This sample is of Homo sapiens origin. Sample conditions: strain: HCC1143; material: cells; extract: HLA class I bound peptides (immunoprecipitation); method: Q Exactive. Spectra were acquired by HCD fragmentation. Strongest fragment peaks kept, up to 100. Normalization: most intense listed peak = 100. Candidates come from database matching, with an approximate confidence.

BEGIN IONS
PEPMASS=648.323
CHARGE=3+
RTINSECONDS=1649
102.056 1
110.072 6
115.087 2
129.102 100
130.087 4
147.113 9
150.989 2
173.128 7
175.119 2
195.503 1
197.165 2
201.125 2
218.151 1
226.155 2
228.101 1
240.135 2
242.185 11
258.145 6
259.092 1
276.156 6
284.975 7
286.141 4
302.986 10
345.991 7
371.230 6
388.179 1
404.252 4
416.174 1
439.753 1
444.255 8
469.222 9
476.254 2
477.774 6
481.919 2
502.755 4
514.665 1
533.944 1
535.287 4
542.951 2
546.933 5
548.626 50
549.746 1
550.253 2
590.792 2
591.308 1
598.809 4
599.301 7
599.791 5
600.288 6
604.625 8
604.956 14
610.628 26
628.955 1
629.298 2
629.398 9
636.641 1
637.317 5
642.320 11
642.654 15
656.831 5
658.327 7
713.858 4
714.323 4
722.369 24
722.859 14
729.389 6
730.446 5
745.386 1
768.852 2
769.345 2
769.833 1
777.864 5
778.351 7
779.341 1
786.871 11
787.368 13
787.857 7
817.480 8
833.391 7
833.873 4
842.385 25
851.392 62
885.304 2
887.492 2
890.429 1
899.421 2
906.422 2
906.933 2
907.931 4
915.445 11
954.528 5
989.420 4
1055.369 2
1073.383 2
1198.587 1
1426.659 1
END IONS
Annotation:
mz,ion
102.056,imm(E)
110.072,imm(H)
129.102,y1-H2O
130.087,y1-NH3
147.113,y1
242.185,b2
258.145,y2-H2O
276.156,y2
286.141,internal STP
371.230,b3
404.252,y3
477.774,y8(2+)
535.287,y9(2+)
610.628,y15(3+)
629.398,y5
642.320,p-H2O(3+)
642.654,p-NH3(3+)
656.831,y11(2+)
730.446,y6
777.864,y13-H2O(2+)
778.351,y13-NH3(2+)
786.871,y13(2+)
787.368,y13(2+)+i
817.480,y7
842.385,y14-H2O(2+)
851.392,y14(2+)
906.422,y15-H2O(2+)
906.933,y15-NH3(2+)
915.445,y15(2+)
954.528,y8
989.420,b8
1426.659,y12-NH3
Interpretation: IKEEMNEDHSTPKKEK (99%)
Mods: none; Matched intensity: 57%; Backbone bonds with an ion: 12 of 15; Protein's organism: Homo sapiens